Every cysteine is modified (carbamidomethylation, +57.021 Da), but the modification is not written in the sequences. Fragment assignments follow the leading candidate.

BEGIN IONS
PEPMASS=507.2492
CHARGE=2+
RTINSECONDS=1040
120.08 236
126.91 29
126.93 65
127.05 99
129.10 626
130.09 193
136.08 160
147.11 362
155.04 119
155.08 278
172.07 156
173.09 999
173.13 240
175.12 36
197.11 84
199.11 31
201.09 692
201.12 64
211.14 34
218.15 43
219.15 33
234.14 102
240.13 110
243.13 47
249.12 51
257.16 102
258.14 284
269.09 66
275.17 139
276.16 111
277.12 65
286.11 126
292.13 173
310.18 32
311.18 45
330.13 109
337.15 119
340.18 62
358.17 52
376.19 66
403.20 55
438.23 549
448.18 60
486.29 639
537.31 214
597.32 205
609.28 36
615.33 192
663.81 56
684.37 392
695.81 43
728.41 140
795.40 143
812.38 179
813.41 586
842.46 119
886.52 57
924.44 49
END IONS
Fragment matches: a2 at 173.09; b2 at 201.09; y1-H2O at 129.10; y6 at 813.41; y3 at 438.23; y5 at 684.37; y1 at 147.11; y2-NH3 at 258.14; immonium F at 120.08; y4 at 537.31; y1-NH3 at 130.09; int(YQ) at 292.13; immonium Y at 136.08; y6-H2O at 795.40; y2 at 275.17; b3 at 330.13; y2-H2O at 257.16; int(EFV) at 376.19; int(EF) at 277.12; int(EFV-H2O) at 358.17; int(EF-CO) at 249.12; y7-H2O at 924.44
Proposed peptide: AEEFVYQK
Probability correct: 0.99
Mods: none
Molecular formula: C47H68N10O15
Calculated monoisotopic mass: 1012.4866 Da
Error: -2.7 ppm
Intensity explained: 61%
Protein: Endophilin-B1 (SH3GLB1, A0A2B4SB56)
Protein positions: 72-79
Taxon: Stylophora pistillata
Order taken from the database: A1-E2

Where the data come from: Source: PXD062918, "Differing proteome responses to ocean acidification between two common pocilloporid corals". The sample derives from Stylophora pistillata. Experimental condition: material: whole body tissue; treatment: seawater pCO2 ~940 ppm; time: 62 days; medium: seawater at 28 C; method: Q Exactive HF, label-free. Cleaved with trypsin. Ions fragmented via HCD.